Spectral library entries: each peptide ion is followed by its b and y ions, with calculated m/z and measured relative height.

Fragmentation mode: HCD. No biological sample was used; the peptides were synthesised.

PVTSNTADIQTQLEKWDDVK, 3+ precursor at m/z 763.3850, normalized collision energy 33
147.1128 531 y1
197.1284 749 b2
246.1812 999 y2
298.1761 281 b3
361.2082 187 y3
385.2082 31 b4
476.2351 156 y4
499.2511 62 b5
600.2988 125 b6
662.3144 312 y5
671.3359 31 b7
695.3541 62 y11²⁺
751.8961 62 y12²⁺
786.3629 531 b8
790.4094 281 y6
809.4096 31 y13²⁺
844.9282 94 y14²⁺
895.4520 125 y15²⁺
899.4469 156 b9
919.4520 281 y7
952.4734 125 y16²⁺
995.9894 125 y17²⁺
1027.5055 94 b10
1032.5360 312 y8
1046.5133 375 y18²⁺
1160.5946 156 y9
1261.6423 375 y10
1389.7009 94 y11

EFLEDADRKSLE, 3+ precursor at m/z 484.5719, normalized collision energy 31
148.0604 150 y1
261.1445 60 y2
277.1183 30 b2
316.6899 40 y5²⁺
348.1765 10 y3
374.2034 20 y6²⁺
409.7220 190 y7²⁺
467.2354 460 y8²⁺
531.7567 999 y9²⁺
588.2988 709 y10²⁺
632.3726 50 y5
661.8329 40 y11²⁺
747.3995 30 y6
818.4366 40 y7
933.4636 80 y8
1062.5062 30 y9

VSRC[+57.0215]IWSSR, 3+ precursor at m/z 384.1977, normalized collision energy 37
175.1190 999 y1
187.1077 30 b2
262.1510 160 y2
343.2088 220 b3
349.1830 789 y3
482.7427 30 y7²⁺
503.2395 220 b4
526.2587 330 y8²⁺
535.2623 529 y4
616.3235 80 b5
648.3464 110 y5
808.3770 150 y6

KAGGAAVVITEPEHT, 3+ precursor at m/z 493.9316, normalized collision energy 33
120.0655 70 y1
200.1394 20 b2
242.1135 80 y4²⁺
257.1244 759 y2
278.1661 50 b7²⁺
327.7003 80 b8²⁺
357.1587 10 y6²⁺
385.2194 90 b5
386.1670 70 y3
413.7007 20 y7²⁺
434.7662 40 b10²⁺
456.2565 490 b6
483.2198 949 y4
555.3250 999 b7
612.2624 100 y5
654.3933 659 b8
713.3101 350 y6
767.4774 60 b9
826.3941 150 y7
925.4625 30 y8